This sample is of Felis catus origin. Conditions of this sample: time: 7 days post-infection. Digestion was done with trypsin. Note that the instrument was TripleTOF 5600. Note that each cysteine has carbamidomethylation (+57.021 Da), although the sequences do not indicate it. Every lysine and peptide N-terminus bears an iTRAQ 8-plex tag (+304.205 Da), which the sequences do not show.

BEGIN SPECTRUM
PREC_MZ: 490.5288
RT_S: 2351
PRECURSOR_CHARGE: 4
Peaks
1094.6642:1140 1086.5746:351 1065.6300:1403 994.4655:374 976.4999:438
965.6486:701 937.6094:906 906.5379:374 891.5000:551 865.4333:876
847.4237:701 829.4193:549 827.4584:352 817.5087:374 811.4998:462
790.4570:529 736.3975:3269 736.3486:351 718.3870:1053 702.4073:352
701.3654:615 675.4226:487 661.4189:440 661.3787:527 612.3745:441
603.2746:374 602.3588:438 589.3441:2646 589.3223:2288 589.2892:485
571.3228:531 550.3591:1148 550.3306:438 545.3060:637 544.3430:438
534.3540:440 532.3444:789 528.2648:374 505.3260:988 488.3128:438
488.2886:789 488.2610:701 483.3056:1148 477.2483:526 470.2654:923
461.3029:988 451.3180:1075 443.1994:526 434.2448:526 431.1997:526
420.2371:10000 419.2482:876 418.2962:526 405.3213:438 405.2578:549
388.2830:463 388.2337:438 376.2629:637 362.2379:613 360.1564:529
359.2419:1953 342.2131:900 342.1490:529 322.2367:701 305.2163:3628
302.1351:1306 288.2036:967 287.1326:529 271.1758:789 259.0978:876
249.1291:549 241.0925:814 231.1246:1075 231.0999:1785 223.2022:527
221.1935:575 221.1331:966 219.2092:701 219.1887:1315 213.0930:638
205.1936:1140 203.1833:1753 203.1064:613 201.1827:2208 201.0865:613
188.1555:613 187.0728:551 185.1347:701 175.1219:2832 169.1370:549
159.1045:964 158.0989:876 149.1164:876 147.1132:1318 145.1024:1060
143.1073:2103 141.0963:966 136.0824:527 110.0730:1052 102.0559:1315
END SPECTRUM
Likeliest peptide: DLKEEFTEALR (0.99)
Calculated monoisotopic mass: 1958.0934 Da
Mass error: -3.7 ppm
Share of listed intensity explained: 35%
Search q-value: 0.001
Protein match: Tripeptidyl-peptidase 2 (TPP2, A0ABI7WPX7)
Organism: Felis catus
Residues the ladder does not order: L2-K3
Assigned peaks: {"102.0559": "immonium E", "175.1219": "y(1)+", "271.1758": "y(2)-NH3+", "288.2036": "y(2)+", "302.1351": "TEA internal", "342.2131": "y(3)-NH3+", "359.2419": "y(3)+", "420.2371": "b(1)+", "470.2654": "y(4)-H2O+", "488.2886": "y(4)+", "505.3260": "a(2)+", "571.3228": "y(5)-H2O+", "589.3223": "y(5)+", "718.3870": "y(6)-H2O+", "736.3975": "y(6)+", "827.4584": "b(9)-H2O++", "847.4237": "y(7)-H2O+", "865.4333": "y(7)+", "994.4655": "y(8)+", "1094.6642": "b(4)+"}